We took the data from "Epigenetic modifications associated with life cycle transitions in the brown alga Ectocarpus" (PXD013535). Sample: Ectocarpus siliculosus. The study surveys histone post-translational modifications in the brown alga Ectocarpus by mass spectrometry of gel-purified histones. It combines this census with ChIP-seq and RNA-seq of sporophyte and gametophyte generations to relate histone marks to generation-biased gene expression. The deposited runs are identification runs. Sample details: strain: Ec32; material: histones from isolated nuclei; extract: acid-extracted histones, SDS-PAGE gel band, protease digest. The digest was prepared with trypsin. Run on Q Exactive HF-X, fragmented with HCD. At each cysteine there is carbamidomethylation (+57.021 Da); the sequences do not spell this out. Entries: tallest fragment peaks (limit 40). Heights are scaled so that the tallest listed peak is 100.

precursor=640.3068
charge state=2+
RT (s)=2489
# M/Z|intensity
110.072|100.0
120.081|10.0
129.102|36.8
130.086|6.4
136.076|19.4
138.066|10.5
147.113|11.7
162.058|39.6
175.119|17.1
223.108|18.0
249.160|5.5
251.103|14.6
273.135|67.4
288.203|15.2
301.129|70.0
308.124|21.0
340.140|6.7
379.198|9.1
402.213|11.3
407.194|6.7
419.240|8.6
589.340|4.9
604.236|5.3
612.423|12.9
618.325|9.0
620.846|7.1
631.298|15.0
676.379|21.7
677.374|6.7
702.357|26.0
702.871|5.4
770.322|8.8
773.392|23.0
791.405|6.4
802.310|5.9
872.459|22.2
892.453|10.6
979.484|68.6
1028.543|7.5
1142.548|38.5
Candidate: HYSTDSGLPFR
Probability: 0.99
Other possibilities: n/a
Mods: none
Theoretical neutral mass: 1278.5993 Da
Precursor error: -0.2 ppm
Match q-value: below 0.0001
From protein: AMP-dependent synthetase/ligase domain-containing protein (Esi_0048_0008, D7G2J8)
Protein positions: 180-190
Protein's organism: Ectocarpus siliculosus
Measured neutral mass: 1278.599 Da
Residues whose order the peaks leave open: G7-L8, P9-F10
Fragment assignments: 110.072 H immonium; 120.081 F immonium; 136.076 Y immonium; 175.119 y1; 223.108 int(YS-CO); 251.103 int(YS); 273.135 a2; 301.129 b2; 402.213 y3-NH3; 419.240 y3; 589.340 y5; 604.236 b5; 631.298 precursor-H2O++; 676.379 y6; 773.392 y7-H2O; 791.405 y7; 892.453 y8; 979.484 y9; 1142.548 y10